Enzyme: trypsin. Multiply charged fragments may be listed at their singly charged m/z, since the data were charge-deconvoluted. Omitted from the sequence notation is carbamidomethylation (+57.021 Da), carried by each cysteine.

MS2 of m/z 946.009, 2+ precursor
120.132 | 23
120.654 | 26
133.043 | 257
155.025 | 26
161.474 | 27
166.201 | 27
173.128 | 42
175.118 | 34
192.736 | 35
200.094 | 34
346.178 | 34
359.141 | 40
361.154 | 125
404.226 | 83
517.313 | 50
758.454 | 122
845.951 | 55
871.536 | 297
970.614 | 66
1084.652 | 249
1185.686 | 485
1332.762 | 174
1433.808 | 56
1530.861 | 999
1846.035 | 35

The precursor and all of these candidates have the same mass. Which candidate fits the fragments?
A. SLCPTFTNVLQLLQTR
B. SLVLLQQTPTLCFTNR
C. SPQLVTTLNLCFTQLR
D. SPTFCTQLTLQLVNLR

Choose A, SLCPTFTNVLQLLQTR. For the b and y ions, the match counts are 13 for A, 2 for B, 2 for C and 1 for D.

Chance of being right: 99%
Matched peaks:
175.118 → y1
404.226 → y3
517.313 → y4
758.454 → y6
871.536 → y7
970.614 → y8
1084.652 → y9
1185.686 → y10
1332.762 → y11
1433.808 → y12
1530.861 → y13
845.951 → y14(2+)
361.154 → b3
173.128 → a2
346.178 → int. PTF
359.141 → int. CPT
133.043 → Imm-C(cam)